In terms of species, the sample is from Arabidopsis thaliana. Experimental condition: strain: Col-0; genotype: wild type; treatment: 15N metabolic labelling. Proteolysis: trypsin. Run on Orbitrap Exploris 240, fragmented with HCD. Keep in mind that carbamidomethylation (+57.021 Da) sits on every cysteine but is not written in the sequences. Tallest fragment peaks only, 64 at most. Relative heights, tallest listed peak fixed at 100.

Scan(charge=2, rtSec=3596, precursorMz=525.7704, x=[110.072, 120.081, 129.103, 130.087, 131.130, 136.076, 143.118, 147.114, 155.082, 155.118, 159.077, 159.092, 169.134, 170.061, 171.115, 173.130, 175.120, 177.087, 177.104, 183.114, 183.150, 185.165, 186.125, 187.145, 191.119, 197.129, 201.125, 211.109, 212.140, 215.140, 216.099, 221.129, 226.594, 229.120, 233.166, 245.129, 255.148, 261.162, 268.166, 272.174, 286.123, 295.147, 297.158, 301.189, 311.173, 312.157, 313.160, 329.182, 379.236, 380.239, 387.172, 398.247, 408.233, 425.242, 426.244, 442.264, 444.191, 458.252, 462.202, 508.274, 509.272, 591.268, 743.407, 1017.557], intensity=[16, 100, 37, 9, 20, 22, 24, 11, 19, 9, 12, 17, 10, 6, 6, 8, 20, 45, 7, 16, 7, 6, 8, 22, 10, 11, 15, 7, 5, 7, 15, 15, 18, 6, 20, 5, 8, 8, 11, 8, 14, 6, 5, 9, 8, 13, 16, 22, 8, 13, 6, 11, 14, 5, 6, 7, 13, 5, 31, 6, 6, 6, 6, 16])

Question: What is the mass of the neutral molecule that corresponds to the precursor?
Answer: First m/z − 1.00728, then × 2: 1049.526 Da.

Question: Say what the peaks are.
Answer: 177.087 [y(2)], 462.202 [y(5)], 201.125 [b(2)], 329.182 [b(3)], 442.264 [b(4)], 743.407 [b(7)], 159.077 [y(2)-H2O], 444.191 [y(5)-H2O], 591.268 [y(6)-H2O], 183.114 [b(2)-H2O], 311.173 [b(3)-H2O], 312.157 [b(3)-NH3], 425.242 [b(4)-NH3], 173.130 [a(2)], 301.189 [a(3)], 286.123 [internal-PGM], 387.172 [internal-PGMT], 120.081 [F immonium]

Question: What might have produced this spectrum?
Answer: ISQLFPGMTG [0.99]